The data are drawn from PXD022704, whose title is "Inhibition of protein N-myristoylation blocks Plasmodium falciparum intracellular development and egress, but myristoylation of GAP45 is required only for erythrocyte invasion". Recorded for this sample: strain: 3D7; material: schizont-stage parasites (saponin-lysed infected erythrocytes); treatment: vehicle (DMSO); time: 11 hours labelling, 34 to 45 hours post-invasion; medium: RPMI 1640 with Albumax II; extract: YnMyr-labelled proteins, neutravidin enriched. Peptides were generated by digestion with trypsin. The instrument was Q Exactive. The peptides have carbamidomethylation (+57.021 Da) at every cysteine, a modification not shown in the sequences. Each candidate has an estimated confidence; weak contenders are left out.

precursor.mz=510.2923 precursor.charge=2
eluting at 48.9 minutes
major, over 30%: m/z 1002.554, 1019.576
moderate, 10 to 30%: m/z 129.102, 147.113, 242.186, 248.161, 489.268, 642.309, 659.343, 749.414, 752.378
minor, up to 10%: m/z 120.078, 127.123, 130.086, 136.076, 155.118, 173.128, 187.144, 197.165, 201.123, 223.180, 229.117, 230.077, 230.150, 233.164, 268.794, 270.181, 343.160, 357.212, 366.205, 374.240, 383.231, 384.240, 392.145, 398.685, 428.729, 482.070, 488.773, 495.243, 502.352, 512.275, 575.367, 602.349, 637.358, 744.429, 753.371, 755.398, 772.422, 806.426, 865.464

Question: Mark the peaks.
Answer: {"y1": 147.113, "y2": 248.161, "y5": 637.358, "y6": 752.378, "y7": 865.464, "b1": 155.118, "b3": 383.231, "b4": 512.275, "b5": 659.343, "b6": 772.422, "y1-H2O": 129.102, "y1-NH3": 130.086, "y2-H2O": 230.150, "b3-NH3": 366.205, "b4-NH3": 495.243, "b5-NH3": 642.309, "b6-NH3": 755.398, "b7-NH3++": 428.729, "a1": 127.123, "a6": 744.429, "p": 1019.576, "int DEF": 392.145, "imm. F": 120.078}

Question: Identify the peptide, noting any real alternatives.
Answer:
1) [Delta:H(2)C(2)]-KLDEFLTK	0.90

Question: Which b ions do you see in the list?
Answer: b1, b3, b4, b5 and b6.

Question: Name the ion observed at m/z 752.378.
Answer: mz=752.378; ion=y6; description=the last 6 residues (DEFLTK), charge 1+

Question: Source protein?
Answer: Merozoite surface protein 1 (MSP1, Q8I0U8), residues 802 to 809.